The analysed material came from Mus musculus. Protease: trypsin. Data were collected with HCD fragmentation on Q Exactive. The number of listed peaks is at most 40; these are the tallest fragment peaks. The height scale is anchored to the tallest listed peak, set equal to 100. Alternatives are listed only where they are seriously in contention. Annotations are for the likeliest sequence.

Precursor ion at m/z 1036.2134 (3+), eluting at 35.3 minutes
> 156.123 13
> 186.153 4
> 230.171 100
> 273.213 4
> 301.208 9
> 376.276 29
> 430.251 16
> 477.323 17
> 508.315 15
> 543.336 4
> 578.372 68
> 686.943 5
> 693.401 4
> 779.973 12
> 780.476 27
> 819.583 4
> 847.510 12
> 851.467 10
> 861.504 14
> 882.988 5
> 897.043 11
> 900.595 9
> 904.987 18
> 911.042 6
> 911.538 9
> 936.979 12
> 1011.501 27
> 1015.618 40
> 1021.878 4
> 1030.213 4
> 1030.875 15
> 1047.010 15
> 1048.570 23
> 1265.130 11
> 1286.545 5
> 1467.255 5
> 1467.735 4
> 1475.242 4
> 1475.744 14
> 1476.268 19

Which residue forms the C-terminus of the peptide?
Lysine, K.

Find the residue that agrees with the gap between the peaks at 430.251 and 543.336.
The step is 113.085; leucine or isoleucine (L/I) has residue mass 113.084 and matches it.

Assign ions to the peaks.
230.171  tag ion
273.213  a1
301.208  b1
376.276  y1
430.251  b2
477.323  y2
508.315  b5^2+
543.336  b3
578.372  y3
686.943  b6^2+
693.401  y4
779.973  b8^2+
851.467  y6
861.504  b9^2+
900.595  b4
911.042  b10^2+
911.538  b10^2+ iso1
1011.501  y7
1015.618  b5
1030.213  parent-H2O^3+
1048.570  b12^2+
1265.130  b16^2+
1286.545  y9

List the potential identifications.
(+229.16)-AELK(+229.16)DK(+229.16)GEYVC(+57.02)DC(+57.02)GTDTTK(+229.16)
Conf.: 99%
Other contenders: none in contention